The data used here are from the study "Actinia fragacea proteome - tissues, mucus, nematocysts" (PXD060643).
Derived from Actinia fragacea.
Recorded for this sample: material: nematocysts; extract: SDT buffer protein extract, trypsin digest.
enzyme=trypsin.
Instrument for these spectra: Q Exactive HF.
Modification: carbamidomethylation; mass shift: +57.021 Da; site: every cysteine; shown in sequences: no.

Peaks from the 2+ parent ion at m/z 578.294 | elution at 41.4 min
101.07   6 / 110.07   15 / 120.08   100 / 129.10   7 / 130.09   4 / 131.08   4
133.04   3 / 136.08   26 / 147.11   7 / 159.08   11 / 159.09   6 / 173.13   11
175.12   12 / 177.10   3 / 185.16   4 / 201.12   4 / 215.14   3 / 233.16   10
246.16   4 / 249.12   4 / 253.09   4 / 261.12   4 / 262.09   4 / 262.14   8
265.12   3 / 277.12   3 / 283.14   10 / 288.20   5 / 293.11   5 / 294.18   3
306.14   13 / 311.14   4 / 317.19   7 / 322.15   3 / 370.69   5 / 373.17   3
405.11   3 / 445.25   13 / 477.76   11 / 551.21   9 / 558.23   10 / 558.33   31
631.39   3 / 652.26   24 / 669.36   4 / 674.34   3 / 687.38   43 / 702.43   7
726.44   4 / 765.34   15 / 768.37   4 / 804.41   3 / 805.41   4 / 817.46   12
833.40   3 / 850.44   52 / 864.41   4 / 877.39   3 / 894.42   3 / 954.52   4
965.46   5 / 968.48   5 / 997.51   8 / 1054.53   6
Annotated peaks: 175.12 y1 +R; 246.16 y2 +A; 317.19 y3 +A; 445.25 y4 +Q; 558.33 y5 +L; 687.38 y6 +E; 850.44 y7 +Y; 997.51 y8 +F; 1054.53 y9 +G; 159.08 b2 +TG; 306.14 b3 +F; 669.36 y6-H2O; 131.08 a2; 265.12 YE-CO internal; 283.14 FY-CO internal; 293.11 YE internal; 311.14 FY internal; 101.07 imm. Q; 120.08 imm. F; 136.08 imm. Y
Candidate: TGFYELQAAR 0.99
Modifications: none; Formula: C52H78N14O16; Theoretical neutral mass: 1154.5720 Da; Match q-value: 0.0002; Protein: Leucine--tRNA ligase, cytoplasmic-like (LOC116293908, A0A6P8HQ88); Location: 107-116; Observed mass: 1154.573 Da
Further peaks fit a co-eluting peptide: FEGHSPITVITCEDK (3+, m/z 578.28): 147.11 y1; 262.14 y2; 277.12 b2; 551.21 y4; 558.23 b5; 652.26 y5; 765.34 y6; 768.37 b7; 864.41 y7; 965.46 y8; 968.48 b9